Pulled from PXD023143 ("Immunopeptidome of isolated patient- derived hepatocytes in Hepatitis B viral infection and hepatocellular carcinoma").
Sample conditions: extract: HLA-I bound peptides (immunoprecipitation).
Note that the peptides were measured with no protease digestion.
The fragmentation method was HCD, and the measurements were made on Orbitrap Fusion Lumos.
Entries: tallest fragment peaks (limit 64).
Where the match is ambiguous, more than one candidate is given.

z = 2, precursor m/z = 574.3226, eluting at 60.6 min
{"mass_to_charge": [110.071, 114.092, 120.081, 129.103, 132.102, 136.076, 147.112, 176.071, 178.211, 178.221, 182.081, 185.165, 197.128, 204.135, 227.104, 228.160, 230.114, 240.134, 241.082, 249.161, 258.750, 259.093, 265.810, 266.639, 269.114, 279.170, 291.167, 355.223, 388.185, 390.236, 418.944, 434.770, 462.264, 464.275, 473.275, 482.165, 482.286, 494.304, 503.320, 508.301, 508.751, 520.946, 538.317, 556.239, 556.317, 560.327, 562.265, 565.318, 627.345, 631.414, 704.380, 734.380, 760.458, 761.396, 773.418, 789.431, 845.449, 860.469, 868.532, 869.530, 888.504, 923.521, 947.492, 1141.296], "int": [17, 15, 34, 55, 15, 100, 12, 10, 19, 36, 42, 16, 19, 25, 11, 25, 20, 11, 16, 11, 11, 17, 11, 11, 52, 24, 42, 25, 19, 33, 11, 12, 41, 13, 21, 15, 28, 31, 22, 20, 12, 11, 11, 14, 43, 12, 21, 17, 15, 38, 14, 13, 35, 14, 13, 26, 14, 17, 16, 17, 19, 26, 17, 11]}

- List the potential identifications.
  [-17.0265]-QIYEKIVSGK (confidence 99%)

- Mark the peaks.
  imm. Y = 136.08, y_1-H2O = 129.10, y_3 = 291.17, y_8²⁺ = 462.26, y_6 = 631.41, y_7 = 760.46, y_4 = 390.24, y_8 = 923.52, y_2 = 204.14, y_5 = 503.32, b_3 = 388.19, a_2 = 197.13, precursor-H2O²⁺ = 565.32, y_1 = 147.11

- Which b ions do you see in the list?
  b3.